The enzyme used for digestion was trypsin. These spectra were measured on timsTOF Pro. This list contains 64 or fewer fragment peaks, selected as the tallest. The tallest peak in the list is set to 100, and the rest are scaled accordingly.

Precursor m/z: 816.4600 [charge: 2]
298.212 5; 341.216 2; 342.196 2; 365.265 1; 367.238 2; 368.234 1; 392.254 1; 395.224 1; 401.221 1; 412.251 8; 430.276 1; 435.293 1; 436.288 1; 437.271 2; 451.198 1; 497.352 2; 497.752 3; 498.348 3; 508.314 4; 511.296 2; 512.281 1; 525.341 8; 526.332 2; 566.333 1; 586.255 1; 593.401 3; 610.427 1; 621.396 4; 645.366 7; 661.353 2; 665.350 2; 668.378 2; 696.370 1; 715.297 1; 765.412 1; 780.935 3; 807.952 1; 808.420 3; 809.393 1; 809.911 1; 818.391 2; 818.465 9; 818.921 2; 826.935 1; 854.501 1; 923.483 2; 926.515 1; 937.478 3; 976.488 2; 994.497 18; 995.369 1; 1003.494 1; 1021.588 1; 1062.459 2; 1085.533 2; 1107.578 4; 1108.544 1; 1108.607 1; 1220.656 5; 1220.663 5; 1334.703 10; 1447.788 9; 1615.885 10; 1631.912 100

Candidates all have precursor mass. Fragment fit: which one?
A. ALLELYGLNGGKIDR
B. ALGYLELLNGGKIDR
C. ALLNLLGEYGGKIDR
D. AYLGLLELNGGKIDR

Answer: C

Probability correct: 99%
Fragment assignments:
- prec, 1631.912
- y9, 994.497
- y12, 1334.703
- y13, 1447.788
- b4, 412.251
- b5, 525.341
- y6, 645.366
- b3, 298.212
- y11, 1220.663
- b6-NH3, 621.396
- b5-NH3, 508.314
- y10, 1107.578
- y14²⁺, 780.935
- y7, 808.420
- y8, 937.478
- y9²⁺, 497.752
- y9-H2O, 976.488
- int LLN, 341.216
- b4-NH3, 395.224
- prec-NH3²⁺, 807.952